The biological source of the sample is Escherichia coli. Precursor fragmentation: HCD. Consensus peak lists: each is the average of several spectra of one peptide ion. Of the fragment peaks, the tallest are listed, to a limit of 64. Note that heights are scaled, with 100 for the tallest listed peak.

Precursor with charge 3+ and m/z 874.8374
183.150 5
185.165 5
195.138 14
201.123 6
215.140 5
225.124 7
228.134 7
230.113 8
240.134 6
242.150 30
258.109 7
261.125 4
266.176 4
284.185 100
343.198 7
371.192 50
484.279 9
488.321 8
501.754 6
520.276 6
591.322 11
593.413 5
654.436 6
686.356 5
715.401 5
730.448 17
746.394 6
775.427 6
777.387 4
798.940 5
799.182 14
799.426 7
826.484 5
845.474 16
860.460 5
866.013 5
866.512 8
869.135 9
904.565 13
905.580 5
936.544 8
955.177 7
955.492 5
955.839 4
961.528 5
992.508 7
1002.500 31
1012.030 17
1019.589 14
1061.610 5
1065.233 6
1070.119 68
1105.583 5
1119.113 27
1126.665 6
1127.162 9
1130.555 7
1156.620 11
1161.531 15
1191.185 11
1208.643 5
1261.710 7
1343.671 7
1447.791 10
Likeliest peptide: IQELPGIFAQALSTAKKGDIVGPIR
Est. probability: 90%
Share of listed intensity explained: 30%; Protein: Chaperone SurA (surA, P0ABZ6); Residues: 236-260; Protein's organism: Escherichia coli; Stretches of unproven order: I1-Q2, P5-I7, F8-K17, G18-D19, I20-R25
Matched peaks: 225.12: b2-NH3 | 242.15: b2 | 343.20: a3 | 371.19: b3 | 484.28: b4 | 654.44: y6 | 826.48: y8 | 936.54: y18(2+) | 1061.61: y21-NH3(2+) | 1070.12: y21(2+) | 1126.67: y22(2+) | 1127.16: y22(2+) isotope | 1191.19: y23(2+)